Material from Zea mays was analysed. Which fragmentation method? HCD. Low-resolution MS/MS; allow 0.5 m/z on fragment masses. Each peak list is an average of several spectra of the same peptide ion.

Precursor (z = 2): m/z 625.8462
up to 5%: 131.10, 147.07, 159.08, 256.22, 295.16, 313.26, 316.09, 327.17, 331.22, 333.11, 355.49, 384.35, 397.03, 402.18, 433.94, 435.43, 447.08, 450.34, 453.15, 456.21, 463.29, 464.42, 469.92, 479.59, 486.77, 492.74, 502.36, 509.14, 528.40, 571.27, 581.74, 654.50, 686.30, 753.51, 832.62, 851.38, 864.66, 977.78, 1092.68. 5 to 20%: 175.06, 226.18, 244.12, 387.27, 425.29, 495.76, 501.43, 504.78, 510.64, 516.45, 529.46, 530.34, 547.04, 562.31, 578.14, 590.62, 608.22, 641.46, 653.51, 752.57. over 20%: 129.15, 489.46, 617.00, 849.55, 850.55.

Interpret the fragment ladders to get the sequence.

The precursor ion at m/z 625.8462 carries charge 2+, so its neutral mass is 1249.678 Da.

The y series is read from the C-terminus and starts from water plus a proton (19.018):
y1 175.06: +156.04 = R
y3 387.27: +212.21 = perhaps D + P, or L/I + V (order unknown)
y4 516.45: +129.18 = E
y5 653.51: +137.06 = H
y6 752.57: +99.06 = V
y7 849.55: +96.98 = P
y8 977.78: +128.23 = K/Q
y9 1092.68: +114.90 = D
Remainder from the last y ion to MH+: 158.01 = perhaps A + S, or G + T (order unknown)

Reading the b ions from the N-terminus, with a proton (1.007) as the start:
b2 159.08: +158.07 = perhaps A + S, or G + T (order unknown)
b4 402.18: +243.10 = perhaps D + K/Q, or E + N, or G + W, or R + S (order unknown)
b 864.66: +462.48 = residues not identified by this step
Mass difference, last b ion to MH+ minus H2O: 368.01 = residues not identified by this step

Reading, N- to C-terminus: <158.07>D(K/Q)PVHE<212.21>R (unresolved stretches are given as masses).

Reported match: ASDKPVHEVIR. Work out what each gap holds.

158.07 Da is AS, whose residues add up to 158.069.
212.21 Da is VI, whose residues add up to 212.152.
The peptide's calculated mass is 1249.678 Da.

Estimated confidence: very high
Ion assignments: 175.06 (y1) | 387.27 (y3) | 516.45 (y4) | 653.51 (y5) | 752.57 (y6) | 849.55 (y7) | 425.29 (y7^2) | 977.78 (y8) | 489.46 (y8^2) | 1092.68 (y9) | 547.04 (y9^2) | 159.08 (b2) | 402.18 (b4) | 864.66 (b8) | 832.62 (y7-17) | 256.22 (b3-18) | 384.35 (b4-18) | 131.10 (a2) | 617.00 (prec-18^2) | 654.50 (y5 isotope) | 850.55 (y7 isotope)